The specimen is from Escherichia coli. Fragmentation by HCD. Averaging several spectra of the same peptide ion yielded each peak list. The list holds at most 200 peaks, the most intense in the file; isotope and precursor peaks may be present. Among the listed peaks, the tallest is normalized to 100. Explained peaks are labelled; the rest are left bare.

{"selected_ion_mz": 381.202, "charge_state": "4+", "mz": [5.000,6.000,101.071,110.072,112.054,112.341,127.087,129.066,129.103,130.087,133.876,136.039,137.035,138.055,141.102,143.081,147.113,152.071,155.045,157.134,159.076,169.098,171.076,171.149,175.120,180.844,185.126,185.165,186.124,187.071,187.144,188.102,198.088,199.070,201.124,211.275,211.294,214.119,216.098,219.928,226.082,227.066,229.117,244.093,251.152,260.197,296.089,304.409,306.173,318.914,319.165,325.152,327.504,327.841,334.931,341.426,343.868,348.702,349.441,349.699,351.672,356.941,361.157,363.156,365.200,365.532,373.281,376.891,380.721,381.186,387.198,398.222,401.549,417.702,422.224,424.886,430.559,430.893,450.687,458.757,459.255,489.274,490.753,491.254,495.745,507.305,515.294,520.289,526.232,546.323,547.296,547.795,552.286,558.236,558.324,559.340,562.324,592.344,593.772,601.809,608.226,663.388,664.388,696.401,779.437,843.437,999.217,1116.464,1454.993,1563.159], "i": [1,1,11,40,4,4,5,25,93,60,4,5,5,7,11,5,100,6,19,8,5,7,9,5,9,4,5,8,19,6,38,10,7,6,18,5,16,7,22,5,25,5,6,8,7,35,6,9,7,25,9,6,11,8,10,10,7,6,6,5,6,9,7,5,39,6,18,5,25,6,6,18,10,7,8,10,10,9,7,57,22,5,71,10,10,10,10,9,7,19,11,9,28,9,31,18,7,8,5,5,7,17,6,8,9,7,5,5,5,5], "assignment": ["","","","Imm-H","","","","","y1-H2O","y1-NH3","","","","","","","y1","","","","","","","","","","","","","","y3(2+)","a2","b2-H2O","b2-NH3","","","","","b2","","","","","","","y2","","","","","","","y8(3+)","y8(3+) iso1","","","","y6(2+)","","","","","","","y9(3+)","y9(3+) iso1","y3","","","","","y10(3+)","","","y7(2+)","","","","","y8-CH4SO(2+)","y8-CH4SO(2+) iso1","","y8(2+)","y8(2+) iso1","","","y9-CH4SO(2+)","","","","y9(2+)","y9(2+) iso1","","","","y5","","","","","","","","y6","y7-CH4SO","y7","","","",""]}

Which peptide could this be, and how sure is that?
- NTNVIHM[+15.9949]HGELLK [firm, 99%]

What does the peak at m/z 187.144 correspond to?
The ion y3(2+) gives the peak at m/z 187.144; it corresponds to the last 3 residues (LLK), charge 2+.